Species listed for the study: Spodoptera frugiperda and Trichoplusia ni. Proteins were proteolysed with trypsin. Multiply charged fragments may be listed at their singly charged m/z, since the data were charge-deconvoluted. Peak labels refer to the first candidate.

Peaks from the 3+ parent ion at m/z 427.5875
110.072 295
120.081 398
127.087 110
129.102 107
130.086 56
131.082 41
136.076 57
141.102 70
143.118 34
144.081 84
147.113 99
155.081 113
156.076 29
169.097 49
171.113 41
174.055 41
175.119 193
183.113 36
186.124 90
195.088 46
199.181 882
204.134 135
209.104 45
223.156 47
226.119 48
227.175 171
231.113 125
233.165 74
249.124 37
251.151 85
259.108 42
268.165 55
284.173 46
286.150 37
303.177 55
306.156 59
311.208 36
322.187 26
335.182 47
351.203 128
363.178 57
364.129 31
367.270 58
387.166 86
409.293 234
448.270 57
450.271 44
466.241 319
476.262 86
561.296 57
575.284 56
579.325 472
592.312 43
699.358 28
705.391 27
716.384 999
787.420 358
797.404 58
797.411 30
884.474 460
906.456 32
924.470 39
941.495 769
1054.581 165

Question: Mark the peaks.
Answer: y1 +R (175.12), y2 +Q (303.18), y3 +Y (466.24), y4 +L (579.33), y5 +H (716.38), y6 +A (787.42), y7 +P (884.47), y8 +G (941.50), y9 +L (1054.58), b2 +LI (227.18), y2-NH3 (286.15), y5-NH3 (699.36), y8-NH3 (924.47), a2 (199.18), internal-GP-CO (127.09), internal-PA-CO (141.10), internal-LG-CO (143.12), internal-GP (155.08), internal-PA (169.10), internal-LG (171.11), internal-AH (209.10), internal-HL-CO (223.16), internal-GPA (226.12), internal-HL (251.15), internal-LGP (268.17), internal-PAH (306.16), internal-AHL (322.19), internal-GPAH (363.18), imm(H) (110.07), imm(Y) (136.08)

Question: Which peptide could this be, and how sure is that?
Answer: LILGPAHLYQR - 0.99

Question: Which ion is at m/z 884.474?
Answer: The peak at m/z 884.474 is y7: the last 7 residues (PAHLYQR), charge 1+.

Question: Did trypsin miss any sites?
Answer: There are none.

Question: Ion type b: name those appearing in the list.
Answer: b2.